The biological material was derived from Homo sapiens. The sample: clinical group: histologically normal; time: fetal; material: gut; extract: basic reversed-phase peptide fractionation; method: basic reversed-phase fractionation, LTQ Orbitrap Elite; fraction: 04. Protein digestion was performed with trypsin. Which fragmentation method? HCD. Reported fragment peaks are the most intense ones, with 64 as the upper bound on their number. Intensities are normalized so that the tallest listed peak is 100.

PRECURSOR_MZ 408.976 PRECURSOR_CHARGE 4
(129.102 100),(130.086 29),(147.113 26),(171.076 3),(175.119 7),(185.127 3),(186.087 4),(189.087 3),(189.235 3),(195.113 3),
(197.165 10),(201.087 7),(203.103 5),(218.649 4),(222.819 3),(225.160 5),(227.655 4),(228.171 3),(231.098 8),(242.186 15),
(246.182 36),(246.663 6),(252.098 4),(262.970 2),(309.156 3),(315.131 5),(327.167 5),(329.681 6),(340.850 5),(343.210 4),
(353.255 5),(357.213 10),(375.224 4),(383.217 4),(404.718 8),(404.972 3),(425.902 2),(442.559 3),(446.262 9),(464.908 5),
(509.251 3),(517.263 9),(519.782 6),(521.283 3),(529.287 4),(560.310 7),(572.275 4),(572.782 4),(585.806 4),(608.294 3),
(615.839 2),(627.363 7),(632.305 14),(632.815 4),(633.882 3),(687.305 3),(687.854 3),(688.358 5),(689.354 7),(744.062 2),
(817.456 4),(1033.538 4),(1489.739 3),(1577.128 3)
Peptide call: KLKTETDKENAEVK (99%)
Modifications: none | Elemental formula: C69H121N19O26 | Intensity explained: 68% | Backbone bonds with an ion: 9 of 13 | Protein's organism: Homo sapiens | Order not fixed by the main ion series: K1-L2, T4-E5, T6-K8
Assigned peaks: {"129.10": "y1-H2O", "246.18": "y2", "130.09": "y1-NH3", "147.11": "y1", "242.19": "b2", "632.31": "y11²⁺", "357.21": "y3-H2O", "517.26": "y9²⁺", "446.26": "y4", "404.72": "parent-NH3⁴⁺", "231.10": "internal-TE", "560.31": "y5", "201.09": "internal-AE", "689.35": "y6", "225.16": "b2-NH3", "353.26": "b3-NH3", "315.13": "internal-ENA", "203.10": "internal-TE-CO", "572.78": "y10-H2O²⁺", "375.22": "y3", "227.66": "b4-NH3²⁺", "186.09": "internal-NA", "585.81": "b10-NH3²⁺", "228.17": "y2-H2O", "404.97": "parent-NH3⁴⁺ M+1"}